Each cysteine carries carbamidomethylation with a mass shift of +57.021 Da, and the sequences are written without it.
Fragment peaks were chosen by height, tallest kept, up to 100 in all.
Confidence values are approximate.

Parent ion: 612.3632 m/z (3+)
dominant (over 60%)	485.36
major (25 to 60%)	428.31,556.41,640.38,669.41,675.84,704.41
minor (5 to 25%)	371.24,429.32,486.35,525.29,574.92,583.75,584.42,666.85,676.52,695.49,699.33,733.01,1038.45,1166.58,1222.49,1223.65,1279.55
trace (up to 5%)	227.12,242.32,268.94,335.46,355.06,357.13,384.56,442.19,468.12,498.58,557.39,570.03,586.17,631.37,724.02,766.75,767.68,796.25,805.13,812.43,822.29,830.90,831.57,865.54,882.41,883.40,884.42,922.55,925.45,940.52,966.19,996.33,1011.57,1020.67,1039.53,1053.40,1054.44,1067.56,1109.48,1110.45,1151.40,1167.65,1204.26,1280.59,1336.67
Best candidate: ILLKPASEGTGVIAGGPVR (confidence 99%)
Modified residues: none | Elemental formula: C82H143N23O24 | Bonds covered: 8 of 18 | From protein: Small ribosomal subunit protein uS5 (rpsE, P21467) | Measured neutral mass: 1834.068 Da | Termini: one end was not made by the enzyme
Marked peaks: {"335.46": "y7^2", "371.24": "y3", "428.31": "y4", "429.32": "y4+i", "485.36": "y5", "486.35": "y5+i", "525.29": "b11-H2O^2", "556.41": "y6", "557.39": "y6+i", "583.75": "b12^2", "631.37": "b13-H2O^2", "640.38": "b13^2", "666.85": "b14-H2O^2", "669.41": "y7", "675.84": "b14^2", "704.41": "b15^2", "733.01": "b16^2", "805.13": "y17^2", "830.90": "b18^2", "1067.56": "b11", "1166.58": "b12", "1167.65": "b12+i"}

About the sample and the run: Organism of origin: Bacillus subtilis subsp. subtilis str. 168. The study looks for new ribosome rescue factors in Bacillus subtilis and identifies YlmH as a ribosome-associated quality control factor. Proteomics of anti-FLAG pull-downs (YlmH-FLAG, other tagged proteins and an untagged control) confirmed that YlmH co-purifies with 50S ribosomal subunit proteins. Conditions of this sample: strain: 168; material: cells; medium: LB; extract: anti-FLAG affinity pull-down, in-gel tryptic digest. Enzymatic digestion was performed using trypsin. The mass spectrometer was Q Exactive Plus. The fragment scans are low resolution (about ±0.5 m/z).